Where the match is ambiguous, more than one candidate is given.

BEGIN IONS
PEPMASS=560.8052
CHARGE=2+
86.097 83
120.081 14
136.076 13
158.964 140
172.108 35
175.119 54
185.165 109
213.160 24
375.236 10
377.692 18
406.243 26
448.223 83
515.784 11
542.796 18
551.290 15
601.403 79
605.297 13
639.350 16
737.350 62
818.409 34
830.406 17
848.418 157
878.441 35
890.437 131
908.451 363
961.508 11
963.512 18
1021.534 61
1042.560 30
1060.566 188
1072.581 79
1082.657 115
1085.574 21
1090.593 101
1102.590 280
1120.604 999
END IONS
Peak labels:
1120.604,prec
908.451,y(8)
890.437,y(8)-H2O
185.165,a(2)
86.097,Imm-L/I
601.403,y(5)
737.350,y(6)-NH3
1021.534,y(9)
175.119,y(1)
213.160,b(2)
377.692,y(6)++
375.236,y(3)
First choice: VLPGDIISIR, carrying a calcium ion in place of two protons (+37.947 Da) at an undetermined site, good, 90%
Organism: Nitrososphaera viennensis

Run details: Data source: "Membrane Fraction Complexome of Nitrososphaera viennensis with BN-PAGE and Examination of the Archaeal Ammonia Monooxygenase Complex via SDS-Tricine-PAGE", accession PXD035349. Source species: Nitrososphaera viennensis EN76. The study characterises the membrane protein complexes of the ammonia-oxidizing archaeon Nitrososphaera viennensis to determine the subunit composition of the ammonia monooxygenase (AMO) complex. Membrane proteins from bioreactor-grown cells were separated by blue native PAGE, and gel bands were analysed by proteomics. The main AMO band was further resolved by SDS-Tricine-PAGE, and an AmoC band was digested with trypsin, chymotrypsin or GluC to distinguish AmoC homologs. Sample conditions: strain: EN76; material: membrane fraction; medium: freshwater medium with ammonium chloride and pyruvate; setting: continuous bioreactor culture; extract: n-dodecyl-beta-D-maltoside solubilised membrane proteins, gel bands. Enzymatic digestion was performed using trypsin. Spectra from Q Exactive HF. Note that fragments of known charge are reported as if singly charged.